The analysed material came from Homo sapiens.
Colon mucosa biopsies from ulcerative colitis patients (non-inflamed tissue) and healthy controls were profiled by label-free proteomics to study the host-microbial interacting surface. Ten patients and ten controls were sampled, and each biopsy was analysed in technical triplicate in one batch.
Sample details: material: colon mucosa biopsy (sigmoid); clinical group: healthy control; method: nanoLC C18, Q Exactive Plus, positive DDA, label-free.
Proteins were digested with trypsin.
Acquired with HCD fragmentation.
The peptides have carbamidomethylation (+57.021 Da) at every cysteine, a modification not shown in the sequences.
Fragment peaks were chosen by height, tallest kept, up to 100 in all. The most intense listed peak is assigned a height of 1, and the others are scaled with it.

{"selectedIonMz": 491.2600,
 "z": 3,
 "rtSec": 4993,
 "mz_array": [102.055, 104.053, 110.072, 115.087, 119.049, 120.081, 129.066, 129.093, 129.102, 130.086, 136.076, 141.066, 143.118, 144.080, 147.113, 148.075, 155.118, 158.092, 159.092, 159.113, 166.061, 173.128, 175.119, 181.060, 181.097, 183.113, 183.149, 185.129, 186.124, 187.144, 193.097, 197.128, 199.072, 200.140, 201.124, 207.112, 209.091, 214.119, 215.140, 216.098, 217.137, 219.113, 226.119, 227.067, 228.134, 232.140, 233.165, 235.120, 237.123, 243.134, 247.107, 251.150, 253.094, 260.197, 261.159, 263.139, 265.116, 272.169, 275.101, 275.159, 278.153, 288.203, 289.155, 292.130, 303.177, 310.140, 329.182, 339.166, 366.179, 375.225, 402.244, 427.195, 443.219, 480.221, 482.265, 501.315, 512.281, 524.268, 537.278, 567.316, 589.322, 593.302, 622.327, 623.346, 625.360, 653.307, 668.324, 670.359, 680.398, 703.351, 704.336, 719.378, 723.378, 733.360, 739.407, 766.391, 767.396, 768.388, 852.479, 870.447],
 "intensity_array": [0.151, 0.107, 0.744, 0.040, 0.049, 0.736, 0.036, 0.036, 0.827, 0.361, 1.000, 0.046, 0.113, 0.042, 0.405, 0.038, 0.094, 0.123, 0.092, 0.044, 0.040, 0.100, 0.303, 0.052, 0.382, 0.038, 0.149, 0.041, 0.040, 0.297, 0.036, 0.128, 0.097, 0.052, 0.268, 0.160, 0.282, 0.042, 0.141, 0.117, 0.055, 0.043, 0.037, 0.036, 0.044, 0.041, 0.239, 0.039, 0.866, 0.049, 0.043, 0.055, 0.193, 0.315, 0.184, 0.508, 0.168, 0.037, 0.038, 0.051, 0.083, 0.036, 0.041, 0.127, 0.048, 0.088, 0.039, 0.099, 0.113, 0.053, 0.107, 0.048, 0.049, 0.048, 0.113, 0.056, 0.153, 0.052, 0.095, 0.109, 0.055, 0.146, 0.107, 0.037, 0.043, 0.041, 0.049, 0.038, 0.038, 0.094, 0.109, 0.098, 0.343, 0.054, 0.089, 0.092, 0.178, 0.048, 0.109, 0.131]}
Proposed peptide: EPTYQLNIHDIK via the M+1 peak - probable
Modifications: none; Calculated mass: 1469.7514 Da; Intensity explained: 33%; Bonds covered: 7 of 11; Taxon: Homo sapiens; Measured neutral mass: 1470.758 Da (M+1 peak)
Interpreted peaks: [(147.113, "y1+"), (260.197, "y2+"), (375.225, "y3+"), (512.281, "y4+"), (625.360, "y5+"), (739.407, "y6+"), (852.479, "y7+"), (129.102, "y1-H2O+"), (130.086, "y1-NH3+"), (482.265, "y8-NH3++"), (209.091, "b2-H2O+"), (310.140, "b3-H2O+"), (102.055, "a1+"), (480.221, "internal NIHD"), (110.072, "immonium H"), (136.076, "immonium Y")]